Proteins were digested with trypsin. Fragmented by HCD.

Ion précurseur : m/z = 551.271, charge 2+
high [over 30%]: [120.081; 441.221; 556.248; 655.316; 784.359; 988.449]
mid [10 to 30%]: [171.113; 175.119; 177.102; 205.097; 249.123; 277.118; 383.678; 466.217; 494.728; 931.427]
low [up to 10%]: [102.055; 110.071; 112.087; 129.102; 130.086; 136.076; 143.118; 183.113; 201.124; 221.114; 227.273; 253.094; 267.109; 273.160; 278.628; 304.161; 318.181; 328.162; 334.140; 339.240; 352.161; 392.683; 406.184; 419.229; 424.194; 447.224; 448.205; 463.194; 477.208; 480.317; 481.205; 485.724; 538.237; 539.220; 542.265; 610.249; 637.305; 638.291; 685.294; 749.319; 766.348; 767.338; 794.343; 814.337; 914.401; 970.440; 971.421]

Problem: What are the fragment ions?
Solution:
m/z 175.119: y1
m/z 304.161: y2
m/z 441.221: y3
m/z 556.248: y4
m/z 278.628: y4++
m/z 655.316: y5
m/z 328.162: y5++
m/z 784.359: y6
m/z 392.683: y6++
m/z 931.427: y7
m/z 466.217: y7++
m/z 988.449: y8
m/z 494.728: y8++
m/z 171.113: b2
m/z 318.181: b3
m/z 447.224: b4
m/z 424.194: y3-NH3
m/z 538.237: y4-H2O
m/z 539.220: y4-NH3
m/z 637.305: y5-H2O
m/z 638.291: y5-NH3
m/z 766.348: y6-H2O
m/z 767.338: y6-NH3
m/z 383.678: y6-H2O++
m/z 914.401: y7-NH3
m/z 970.440: y8-H2O
m/z 971.421: y8-NH3
m/z 485.724: y8-H2O++
m/z 143.118: a2
m/z 419.229: a4
m/z 542.265: precursor-H2O++
m/z 177.102: int GF-CO
m/z 205.097: int GF
m/z 249.123: int FE-CO
m/z 253.094: int DH
m/z 267.109: int HE
m/z 277.118: int FE
m/z 334.140: int GFE
m/z 352.161: int VDH
m/z 481.205: int EVDH
m/z 102.055: imm. E
m/z 110.071: imm. H
m/z 112.087: imm. R-NH3
m/z 120.081: imm. F

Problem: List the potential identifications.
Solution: LGFEVDHER, 99%